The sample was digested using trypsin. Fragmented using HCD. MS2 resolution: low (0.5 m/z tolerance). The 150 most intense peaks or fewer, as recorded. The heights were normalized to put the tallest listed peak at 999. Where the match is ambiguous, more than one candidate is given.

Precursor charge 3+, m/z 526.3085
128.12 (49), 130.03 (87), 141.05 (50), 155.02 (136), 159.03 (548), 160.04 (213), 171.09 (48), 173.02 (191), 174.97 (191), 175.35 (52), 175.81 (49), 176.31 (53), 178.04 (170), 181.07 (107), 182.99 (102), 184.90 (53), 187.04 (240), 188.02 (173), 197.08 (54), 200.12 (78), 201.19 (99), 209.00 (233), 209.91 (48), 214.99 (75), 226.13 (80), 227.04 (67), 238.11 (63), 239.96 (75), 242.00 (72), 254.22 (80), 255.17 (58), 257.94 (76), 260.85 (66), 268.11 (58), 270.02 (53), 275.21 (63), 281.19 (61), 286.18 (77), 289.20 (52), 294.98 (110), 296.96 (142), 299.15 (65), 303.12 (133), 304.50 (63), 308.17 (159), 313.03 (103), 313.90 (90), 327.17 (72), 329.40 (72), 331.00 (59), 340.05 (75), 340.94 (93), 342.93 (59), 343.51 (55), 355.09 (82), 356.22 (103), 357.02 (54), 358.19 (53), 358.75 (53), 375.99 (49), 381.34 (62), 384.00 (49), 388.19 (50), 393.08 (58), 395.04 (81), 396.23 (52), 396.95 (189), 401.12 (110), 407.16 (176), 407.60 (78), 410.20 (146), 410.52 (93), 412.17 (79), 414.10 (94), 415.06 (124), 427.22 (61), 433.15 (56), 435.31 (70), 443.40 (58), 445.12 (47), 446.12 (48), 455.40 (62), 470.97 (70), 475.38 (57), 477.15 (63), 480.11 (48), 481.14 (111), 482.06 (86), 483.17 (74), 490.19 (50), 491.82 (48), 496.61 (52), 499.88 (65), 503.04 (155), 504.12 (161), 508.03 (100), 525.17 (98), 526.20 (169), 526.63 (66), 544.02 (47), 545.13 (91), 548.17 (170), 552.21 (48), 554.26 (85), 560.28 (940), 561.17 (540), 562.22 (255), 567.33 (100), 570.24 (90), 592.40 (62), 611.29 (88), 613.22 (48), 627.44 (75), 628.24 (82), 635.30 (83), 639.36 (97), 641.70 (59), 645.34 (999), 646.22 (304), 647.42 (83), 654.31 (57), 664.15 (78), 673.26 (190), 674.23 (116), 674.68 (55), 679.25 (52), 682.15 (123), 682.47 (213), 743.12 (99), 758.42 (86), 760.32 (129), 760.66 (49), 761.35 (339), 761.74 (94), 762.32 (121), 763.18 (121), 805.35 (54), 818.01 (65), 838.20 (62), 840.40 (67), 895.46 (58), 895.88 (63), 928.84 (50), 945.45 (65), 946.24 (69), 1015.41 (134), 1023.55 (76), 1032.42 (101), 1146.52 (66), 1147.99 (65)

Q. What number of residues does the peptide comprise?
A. Its length is 13 residues.

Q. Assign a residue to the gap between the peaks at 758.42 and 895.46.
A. Spacing 137.04 -> histidine (H), residue mass 137.06.

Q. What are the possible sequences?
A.
1) HAVVFQHIPLFLR	0.99

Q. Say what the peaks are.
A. y1 at 174.97, a2 at 181.07, b2 at 209.00, b3 at 308.17, b4 at 407.16, b7++ at 410.20, y3 at 435.31, y4 at 548.17, b5 at 554.26, y10++ at 635.30, y5 at 645.34, y5 isotope at 646.22, b6 at 682.47, y6 at 758.42, y7 at 895.46, y8 at 1023.55